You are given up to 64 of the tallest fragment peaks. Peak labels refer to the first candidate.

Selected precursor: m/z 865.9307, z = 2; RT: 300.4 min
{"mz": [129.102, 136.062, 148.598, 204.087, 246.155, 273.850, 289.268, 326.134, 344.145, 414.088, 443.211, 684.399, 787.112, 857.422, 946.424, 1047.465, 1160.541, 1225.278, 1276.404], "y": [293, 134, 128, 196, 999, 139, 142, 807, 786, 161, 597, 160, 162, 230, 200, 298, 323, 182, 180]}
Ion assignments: [(246.155, "y2"), (326.134, "b3-H2O"), (344.145, "b3"), (443.211, "b4"), (684.399, "b6"), (857.422, "precursor-NH3(2+)"), (946.424, "y8"), (1047.465, "y9"), (1160.541, "y10")]
ID: (+42.01)-ATEVKLTEDQVNDAR [fairly high]
Precursor error: -0.8 ppm
Backbone bonds with an ion: 6 of 14
From protein: Fimbrin (TRIADDRAFT_59479, B3S5U5)
Position in protein: 2-16

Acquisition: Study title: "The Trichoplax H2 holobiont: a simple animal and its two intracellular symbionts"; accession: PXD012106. The sample was obtained from Trichoplax sp. H2. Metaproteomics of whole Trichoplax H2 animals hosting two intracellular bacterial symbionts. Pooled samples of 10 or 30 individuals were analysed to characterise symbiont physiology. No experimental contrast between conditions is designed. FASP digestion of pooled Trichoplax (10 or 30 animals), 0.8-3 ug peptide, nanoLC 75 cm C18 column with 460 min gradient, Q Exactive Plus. Sample conditions: material: whole animals. Protein cleavage by trypsin. Fragmentation was done with HCD.